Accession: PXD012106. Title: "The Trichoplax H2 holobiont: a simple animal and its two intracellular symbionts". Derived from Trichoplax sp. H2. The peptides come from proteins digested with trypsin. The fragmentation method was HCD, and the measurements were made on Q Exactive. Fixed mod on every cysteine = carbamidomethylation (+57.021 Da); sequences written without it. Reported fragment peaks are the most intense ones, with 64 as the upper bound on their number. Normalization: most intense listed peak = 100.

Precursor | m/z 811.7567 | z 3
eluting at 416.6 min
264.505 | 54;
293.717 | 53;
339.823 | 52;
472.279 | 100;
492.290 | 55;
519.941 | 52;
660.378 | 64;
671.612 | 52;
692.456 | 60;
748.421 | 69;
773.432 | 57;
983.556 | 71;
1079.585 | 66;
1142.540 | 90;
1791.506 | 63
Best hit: LFICDLTMLEDVPLMGIPVEK (confidence 60%)
Neutral mass: 2432.248 Da
Peak assignments: y4 at 472.28; y7 +MGI at 773.43; y9 +PL at 983.56; y9 2+ at 492.29